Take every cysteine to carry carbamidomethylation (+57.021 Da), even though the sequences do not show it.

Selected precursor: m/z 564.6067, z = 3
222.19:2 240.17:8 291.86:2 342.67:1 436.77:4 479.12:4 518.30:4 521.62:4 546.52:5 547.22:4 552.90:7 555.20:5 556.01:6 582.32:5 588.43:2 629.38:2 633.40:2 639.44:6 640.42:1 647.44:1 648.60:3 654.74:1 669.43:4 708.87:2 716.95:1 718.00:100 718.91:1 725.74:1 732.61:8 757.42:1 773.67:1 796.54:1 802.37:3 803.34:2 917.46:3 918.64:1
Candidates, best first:
- EKPYEKDYGPFYR [0.99]
Modifications: none; Molecular formula: C80H110N18O23; Calculated mass: 1690.7991 Da; Intensity explained: 68%; Backbone bonds with an ion: 6 of 12; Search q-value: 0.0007; Observed mass: 1690.798 Da
Labelled peaks: y4 582.32, y5 639.44, y6 802.37, y7 917.46, y11^2 718.00, b4 518.30, b9^2 556.01, b2-H2O 240.17, b7-H2O^2 436.77, y5 M+1 640.42, y6 M+1 803.34, y7 M+1 918.64

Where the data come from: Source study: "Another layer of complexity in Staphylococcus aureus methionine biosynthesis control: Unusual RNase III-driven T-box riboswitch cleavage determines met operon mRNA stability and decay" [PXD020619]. Species: Staphylococcus aureus subsp. aureus str. Newman. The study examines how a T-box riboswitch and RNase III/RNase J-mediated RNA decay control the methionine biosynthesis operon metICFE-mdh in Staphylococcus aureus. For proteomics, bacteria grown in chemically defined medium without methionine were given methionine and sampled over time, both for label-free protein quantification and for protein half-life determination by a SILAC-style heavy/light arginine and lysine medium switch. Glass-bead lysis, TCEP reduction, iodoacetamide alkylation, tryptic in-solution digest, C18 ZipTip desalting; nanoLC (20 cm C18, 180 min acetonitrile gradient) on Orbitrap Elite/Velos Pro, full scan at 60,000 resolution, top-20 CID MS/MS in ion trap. Sample conditions: strain: Newman; material: cells; medium: chemically defined medium without methionine; treatment: methionine addition after methionine deprivation; dose: 10 mM methionine. Digestion was done with trypsin. MS2 resolution: low (0.5 m/z tolerance).